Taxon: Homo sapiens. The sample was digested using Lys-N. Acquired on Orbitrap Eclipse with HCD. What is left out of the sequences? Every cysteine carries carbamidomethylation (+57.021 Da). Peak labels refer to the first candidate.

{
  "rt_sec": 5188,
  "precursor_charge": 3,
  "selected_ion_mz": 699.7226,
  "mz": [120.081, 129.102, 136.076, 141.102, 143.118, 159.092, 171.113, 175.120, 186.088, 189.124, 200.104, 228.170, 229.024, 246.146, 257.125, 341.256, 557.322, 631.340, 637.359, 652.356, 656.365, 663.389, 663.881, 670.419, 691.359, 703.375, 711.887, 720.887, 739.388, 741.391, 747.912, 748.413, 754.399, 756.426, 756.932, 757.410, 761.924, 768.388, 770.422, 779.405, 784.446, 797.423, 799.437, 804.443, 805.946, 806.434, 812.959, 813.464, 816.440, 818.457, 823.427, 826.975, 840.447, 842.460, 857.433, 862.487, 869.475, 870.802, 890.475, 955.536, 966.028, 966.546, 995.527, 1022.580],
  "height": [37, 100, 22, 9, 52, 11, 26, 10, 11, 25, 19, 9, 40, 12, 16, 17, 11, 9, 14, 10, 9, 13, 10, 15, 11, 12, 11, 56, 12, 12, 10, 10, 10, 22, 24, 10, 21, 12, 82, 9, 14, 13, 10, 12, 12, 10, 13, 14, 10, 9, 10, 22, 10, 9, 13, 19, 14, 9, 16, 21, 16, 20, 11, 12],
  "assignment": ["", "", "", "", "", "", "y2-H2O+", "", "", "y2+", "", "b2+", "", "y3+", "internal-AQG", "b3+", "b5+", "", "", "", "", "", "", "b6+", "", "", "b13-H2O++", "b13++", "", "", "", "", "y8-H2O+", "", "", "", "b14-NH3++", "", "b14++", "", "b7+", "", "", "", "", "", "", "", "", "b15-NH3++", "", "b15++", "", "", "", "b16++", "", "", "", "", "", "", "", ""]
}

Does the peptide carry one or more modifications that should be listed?
Modifications to report: none.

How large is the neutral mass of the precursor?
2096.146 Da, obtained as 3 × (m/z − 1.00728).

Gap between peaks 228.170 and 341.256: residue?
They sit 113.086 apart, and that matches leucine or isoleucine (L/I) (residue mass 113.084).

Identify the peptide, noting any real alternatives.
{"KVISELNGKNIEDVIAQGIG": "99%"}

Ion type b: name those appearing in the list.
b2, b3, b5, b6, b7, b13, b14, b15 and b16.

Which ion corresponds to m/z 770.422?
Ion b14++ is the peak at m/z 770.422: the first 14 residues (KVISELNGKNIEDV), charge 2+.

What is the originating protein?
Large ribosomal subunit protein P2 (RPLP2, P05387), residues 41 to 60.